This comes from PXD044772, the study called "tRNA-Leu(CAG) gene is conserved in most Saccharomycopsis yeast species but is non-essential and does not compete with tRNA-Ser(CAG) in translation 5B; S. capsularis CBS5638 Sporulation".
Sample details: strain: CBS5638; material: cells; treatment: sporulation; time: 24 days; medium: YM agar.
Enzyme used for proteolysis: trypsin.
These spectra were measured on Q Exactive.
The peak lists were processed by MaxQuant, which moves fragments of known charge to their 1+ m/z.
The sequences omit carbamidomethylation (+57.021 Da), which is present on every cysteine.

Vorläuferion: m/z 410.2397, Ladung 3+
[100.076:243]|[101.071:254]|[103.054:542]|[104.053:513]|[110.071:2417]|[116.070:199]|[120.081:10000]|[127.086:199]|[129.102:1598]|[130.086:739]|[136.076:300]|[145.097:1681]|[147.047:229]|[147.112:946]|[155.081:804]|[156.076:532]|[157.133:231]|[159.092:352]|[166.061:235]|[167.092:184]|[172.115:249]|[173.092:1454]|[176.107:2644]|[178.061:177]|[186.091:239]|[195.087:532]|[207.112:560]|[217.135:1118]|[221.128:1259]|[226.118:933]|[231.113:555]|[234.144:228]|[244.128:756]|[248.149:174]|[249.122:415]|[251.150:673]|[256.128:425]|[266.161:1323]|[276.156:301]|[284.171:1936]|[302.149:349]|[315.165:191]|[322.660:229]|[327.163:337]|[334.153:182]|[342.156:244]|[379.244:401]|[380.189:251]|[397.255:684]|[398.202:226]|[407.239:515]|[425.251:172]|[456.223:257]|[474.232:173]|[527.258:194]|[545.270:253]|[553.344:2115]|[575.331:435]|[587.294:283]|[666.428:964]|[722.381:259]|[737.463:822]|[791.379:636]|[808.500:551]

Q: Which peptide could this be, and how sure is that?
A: {"FTATAALGVIHK": "secure, 99%"}

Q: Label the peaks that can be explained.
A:
120.081,F immonium
110.071,H immonium
553.344,y5
284.171,y2
145.097,internal TA-CO
129.102,y1-H2O
173.092,internal TA
266.161,y2-H2O
221.128,a2
666.428,y6
147.112,y1
226.118,internal ATA-H2O
737.463,y7
155.081,internal TA-H2O
244.128,internal ATA
130.086,y1-NH3
397.255,y3
251.150,internal IH
231.113,b2-H2O
808.500,y8
407.239,internal GVIH
249.122,b2
379.244,y3-H2O
302.149,b3-H2O
545.270,b6-H2O
315.165,internal ATAA
474.232,b5-H2O

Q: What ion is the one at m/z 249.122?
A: At m/z 249.122 the ion is b2, which denotes the first 2 residues (FT), charge 1+.

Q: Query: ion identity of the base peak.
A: Identity of m/z 120.081: F immonium - the immonium ion of phenylalanine.

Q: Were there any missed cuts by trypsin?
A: No site was missed.